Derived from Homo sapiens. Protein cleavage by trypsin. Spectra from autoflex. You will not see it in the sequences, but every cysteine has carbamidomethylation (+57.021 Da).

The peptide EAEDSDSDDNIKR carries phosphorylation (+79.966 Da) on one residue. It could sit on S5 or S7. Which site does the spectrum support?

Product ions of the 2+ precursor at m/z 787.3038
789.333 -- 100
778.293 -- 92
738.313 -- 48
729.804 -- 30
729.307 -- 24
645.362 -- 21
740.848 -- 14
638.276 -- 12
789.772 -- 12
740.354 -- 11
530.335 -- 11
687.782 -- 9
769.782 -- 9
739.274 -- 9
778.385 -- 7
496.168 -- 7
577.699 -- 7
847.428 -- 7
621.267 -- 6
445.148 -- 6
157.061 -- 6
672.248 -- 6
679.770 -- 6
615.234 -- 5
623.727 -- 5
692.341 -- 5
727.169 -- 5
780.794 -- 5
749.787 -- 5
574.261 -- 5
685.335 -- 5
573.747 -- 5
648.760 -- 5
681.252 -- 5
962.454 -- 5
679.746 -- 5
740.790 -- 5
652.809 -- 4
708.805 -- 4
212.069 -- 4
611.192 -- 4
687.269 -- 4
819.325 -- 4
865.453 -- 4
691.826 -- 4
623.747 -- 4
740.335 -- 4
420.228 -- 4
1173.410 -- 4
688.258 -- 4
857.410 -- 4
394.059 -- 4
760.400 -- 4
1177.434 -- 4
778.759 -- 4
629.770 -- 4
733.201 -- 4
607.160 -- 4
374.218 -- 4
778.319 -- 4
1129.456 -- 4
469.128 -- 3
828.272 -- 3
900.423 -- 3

EAEDS[Phospho]DSDDNIKR, modified at S5. The evidence from b6 at 727.169, y7 at 847.428 and y8 at 962.454 fits S5 and not S7.

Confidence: 0.99
Identified fragments: 778.293 precursor-H2O^2+, 738.313 precursor-H3PO4^2+, 645.362 y5, 638.276 y11-H3PO4^2+, 530.335 y4, 847.428 y7, 445.148 b4, 727.169 b6, 573.747 y10-H3PO4^2+, 962.454 y8, 687.269 y11^2+, 1173.410 b11-H3PO4, 760.400 y6, 1129.456 y9